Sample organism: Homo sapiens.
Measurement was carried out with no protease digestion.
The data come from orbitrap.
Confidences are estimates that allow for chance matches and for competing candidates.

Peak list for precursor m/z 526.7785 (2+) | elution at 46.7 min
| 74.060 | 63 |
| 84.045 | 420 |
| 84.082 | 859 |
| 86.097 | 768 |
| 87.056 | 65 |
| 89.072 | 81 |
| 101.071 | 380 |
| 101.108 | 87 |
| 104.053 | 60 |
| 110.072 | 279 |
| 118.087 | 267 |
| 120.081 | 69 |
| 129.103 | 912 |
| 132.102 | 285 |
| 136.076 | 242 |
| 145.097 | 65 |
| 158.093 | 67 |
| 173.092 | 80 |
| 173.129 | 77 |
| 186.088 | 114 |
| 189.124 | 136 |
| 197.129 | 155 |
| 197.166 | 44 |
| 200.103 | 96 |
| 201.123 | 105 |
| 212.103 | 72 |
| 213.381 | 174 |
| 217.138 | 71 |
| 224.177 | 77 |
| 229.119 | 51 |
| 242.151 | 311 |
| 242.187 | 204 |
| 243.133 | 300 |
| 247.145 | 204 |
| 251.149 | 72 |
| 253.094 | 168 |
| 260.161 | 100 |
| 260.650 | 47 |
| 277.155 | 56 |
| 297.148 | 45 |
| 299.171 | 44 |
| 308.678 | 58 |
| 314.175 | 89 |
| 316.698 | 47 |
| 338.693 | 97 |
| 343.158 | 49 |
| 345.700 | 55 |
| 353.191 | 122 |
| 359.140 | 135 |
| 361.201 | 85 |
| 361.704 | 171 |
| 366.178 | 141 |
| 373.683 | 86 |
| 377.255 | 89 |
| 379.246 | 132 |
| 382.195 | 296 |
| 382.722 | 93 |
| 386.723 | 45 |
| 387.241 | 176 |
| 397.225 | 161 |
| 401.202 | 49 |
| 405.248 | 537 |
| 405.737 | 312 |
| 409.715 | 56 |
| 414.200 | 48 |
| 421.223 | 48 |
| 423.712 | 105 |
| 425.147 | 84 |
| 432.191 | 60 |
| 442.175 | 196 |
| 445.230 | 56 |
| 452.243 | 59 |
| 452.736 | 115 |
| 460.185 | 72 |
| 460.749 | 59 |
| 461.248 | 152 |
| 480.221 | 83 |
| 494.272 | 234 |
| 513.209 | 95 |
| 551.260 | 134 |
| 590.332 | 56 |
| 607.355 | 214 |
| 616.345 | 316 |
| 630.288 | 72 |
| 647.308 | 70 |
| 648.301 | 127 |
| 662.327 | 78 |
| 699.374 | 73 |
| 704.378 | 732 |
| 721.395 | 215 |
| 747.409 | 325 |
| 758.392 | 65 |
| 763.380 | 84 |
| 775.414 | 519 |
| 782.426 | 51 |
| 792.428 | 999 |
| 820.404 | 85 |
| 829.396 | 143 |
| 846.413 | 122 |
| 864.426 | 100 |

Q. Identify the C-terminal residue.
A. That is valine (V).

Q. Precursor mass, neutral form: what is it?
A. Neutral mass: 1051.542 Da; formula: (m/z − 1.00728) × 2.

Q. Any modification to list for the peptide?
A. Yes, record oxidation on M6.

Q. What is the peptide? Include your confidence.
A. KLYPNM[Oxidation]TAV
Assignment confidence: high, 99%
Competing matches: none

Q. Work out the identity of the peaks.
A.
m/z 74.060: T immonium
m/z 84.082: K-NH3 immonium
m/z 86.097: L/I immonium
m/z 87.056: N immonium
m/z 101.108: a1
m/z 104.053: M immonium
m/z 118.087: y1
m/z 136.076: Y immonium
m/z 189.124: y2
m/z 224.177: b2-H2O
m/z 242.187: b2
m/z 308.678: b5++
m/z 359.140: internal PNM[Oxidation]
m/z 373.683: b6-NH3++
m/z 377.255: a3
m/z 382.195: b6++
m/z 387.241: b3-H2O
m/z 405.248: b3
m/z 423.712: b7-H2O++
m/z 460.185: internal PNM[Oxidation]T
m/z 551.260: y5
m/z 616.345: b5
m/z 630.288: y6-H2O
m/z 648.301: y6
m/z 763.380: b6
m/z 846.413: b7-H2O
m/z 864.426: b7

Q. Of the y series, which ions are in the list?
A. y1, y2, y5 and y6.